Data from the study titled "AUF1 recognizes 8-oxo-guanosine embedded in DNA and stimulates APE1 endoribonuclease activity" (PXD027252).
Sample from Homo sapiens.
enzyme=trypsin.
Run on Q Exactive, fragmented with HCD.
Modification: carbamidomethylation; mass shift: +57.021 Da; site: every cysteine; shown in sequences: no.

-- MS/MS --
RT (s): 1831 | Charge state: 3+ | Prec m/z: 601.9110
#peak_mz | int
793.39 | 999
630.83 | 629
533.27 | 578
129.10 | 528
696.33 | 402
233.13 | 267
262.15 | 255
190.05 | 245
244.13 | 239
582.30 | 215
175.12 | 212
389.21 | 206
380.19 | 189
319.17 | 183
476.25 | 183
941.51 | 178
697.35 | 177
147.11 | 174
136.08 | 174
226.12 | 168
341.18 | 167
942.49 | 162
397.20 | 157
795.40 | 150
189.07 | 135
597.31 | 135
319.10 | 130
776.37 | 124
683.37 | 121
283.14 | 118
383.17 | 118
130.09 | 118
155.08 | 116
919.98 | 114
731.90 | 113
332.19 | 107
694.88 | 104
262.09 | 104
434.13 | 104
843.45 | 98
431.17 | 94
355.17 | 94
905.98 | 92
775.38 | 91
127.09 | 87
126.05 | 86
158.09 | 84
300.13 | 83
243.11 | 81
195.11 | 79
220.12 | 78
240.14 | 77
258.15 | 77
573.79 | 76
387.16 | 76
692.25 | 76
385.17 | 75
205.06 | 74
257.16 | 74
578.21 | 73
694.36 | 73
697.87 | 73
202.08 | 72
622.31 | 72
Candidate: MGGGGAM[+15.9949]NM[+15.9949]GDPYGSGGQK, probability 65% / M[+15.9949]GGGGAMNM[+15.9949]GDPYGSGGQK, probability 30%
These differ only in where the modification sits.
Protein's organism: Homo sapiens
Observed mass: 1802.711 Da
Annotation for the first candidate:
y1-H2O 129.10
y1-NH3 130.09
imm(Y) 136.08
y1 147.11
b2 189.07
y4^2+ 195.11
int GSG 202.08
int GGQ 243.11
y2-H2O 257.16
y2-NH3 258.15
y3 332.19
y4 389.21
y8^2+ 397.20
b6 431.17
int NM[+15.9949]GD 434.13
y5 476.25
y6 533.27
b7 578.21
b8 692.25
y7 696.33
y8-H2O 775.38
y8-NH3 776.37
y8 793.39